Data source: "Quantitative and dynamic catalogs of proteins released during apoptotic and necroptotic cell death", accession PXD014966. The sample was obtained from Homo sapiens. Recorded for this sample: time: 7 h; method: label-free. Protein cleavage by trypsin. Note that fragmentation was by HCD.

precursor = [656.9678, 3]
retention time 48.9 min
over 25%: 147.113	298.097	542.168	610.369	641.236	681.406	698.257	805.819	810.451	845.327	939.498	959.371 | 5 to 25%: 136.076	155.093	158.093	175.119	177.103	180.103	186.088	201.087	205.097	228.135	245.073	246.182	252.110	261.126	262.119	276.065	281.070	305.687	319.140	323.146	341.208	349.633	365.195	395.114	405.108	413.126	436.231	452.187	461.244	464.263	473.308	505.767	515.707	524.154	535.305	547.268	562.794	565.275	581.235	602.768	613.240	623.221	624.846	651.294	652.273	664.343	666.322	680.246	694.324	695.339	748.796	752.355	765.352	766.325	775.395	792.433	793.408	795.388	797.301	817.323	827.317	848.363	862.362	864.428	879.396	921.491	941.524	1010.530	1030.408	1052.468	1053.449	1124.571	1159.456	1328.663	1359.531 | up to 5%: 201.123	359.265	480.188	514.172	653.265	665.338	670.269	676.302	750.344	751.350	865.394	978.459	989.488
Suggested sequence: HC(+57.02)DEVGFNAEEAHNIVK (0.99)
Elemental formula: C83H125N25O29S; Calculated mass: 1967.8796 Da; Bond coverage: 15 of 16; Protein's organism: Homo sapiens
Peak assignments: y1 147.113, int NA-CO 158.093, int GF-CO 177.103, int NA 186.088, int AE 201.087, int GF 205.097, int NI 228.135, y2 246.182, int HN 252.110, int FN 262.119, int C(+57.02)D 276.065, b2 298.097, y5^2 305.687, int GFN 319.140, int AHN 323.146, y6^2 341.208, b6^2 349.633, y3 359.265, int HNI 365.195, b3-H2O 395.114, int C(+57.02)DE 405.108, b3 413.126, int AHNI 436.231, int EAHN 452.187, y8-H2O^2 461.244, int HNIV 464.263, y4 473.308, b8^2 480.188, y9^2 505.767, a4 514.172, b9^2 515.707, b4-H2O 524.154, b4 542.168, y10^2 562.794, y5 610.369, a5 613.240, b5-H2O 623.221, b5 641.236, precursor-NH3^3 651.294, b6-H2O 680.246, y6 681.406, b6 698.257, b13^2 748.796, y7-H2O 792.433, b14-NH3^2 797.301, b14^2 805.819, y7 810.451, b7-H2O 827.317, b7 845.327, b15^2 862.362, y8 939.498, b8 959.371, y9 1010.530, b9 1030.408, y10 1124.571, b10 1159.456, y12 1328.663, b12 1359.531